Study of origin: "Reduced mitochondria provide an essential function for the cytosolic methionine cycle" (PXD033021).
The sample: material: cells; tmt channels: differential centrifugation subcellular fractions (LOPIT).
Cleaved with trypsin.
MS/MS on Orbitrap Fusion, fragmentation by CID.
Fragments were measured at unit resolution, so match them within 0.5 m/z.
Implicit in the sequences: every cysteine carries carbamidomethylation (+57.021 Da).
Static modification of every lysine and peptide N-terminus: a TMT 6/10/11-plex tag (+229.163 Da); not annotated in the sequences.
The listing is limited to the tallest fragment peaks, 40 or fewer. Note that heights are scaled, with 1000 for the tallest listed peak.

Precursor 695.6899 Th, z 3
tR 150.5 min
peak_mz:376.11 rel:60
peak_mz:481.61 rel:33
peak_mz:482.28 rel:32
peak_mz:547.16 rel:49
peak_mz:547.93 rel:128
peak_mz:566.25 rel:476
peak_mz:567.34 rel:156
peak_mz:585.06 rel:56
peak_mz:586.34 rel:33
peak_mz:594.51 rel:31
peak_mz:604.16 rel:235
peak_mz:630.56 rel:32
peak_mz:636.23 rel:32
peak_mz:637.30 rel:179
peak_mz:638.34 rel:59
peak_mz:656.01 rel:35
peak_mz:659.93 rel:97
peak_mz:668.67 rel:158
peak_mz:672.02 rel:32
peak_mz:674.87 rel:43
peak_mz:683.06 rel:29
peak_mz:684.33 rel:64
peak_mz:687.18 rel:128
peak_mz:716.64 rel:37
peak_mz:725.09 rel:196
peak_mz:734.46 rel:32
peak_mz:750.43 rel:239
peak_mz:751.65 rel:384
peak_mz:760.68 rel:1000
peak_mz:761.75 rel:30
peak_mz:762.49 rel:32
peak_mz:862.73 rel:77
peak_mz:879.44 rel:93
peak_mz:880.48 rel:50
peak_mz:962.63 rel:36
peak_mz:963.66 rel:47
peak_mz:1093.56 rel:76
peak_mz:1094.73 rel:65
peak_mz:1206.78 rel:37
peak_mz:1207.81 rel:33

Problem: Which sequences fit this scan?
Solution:
1. FM[Oxidation]ILPDMLQNAPM[Oxidation]FR (prob. 99%)

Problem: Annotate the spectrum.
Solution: 760.68 -> b11++; 566.25 -> y4; 751.65 -> b11-H2O++; 750.43 -> b4; 604.16 -> b8++; 725.09 -> y12++ or b10++; 637.30 -> y5; 668.67 -> y11++; 567.34 -> y4 13C; 879.44 -> y7; 1093.56 -> b7; 1094.73 -> b7 13C; 638.34 -> y5 13C; 880.48 -> y7 13C; 1206.78 -> b8; 962.63 -> b6; 1207.81 -> b8 13C

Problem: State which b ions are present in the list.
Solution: b4, b6, b7, b8 and b11.

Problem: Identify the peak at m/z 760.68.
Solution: m/z 760.68 is identified as b11++, representing the first 11 residues (FMILPDMLQNA), charge 2+.

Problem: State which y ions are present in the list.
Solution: y4, y5, y7 and y11.

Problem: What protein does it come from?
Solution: Small nuclear ribonucleoprotein Sm D3 (PAPYR_3121, A0ABQ8UPX6), residues 70 to 84.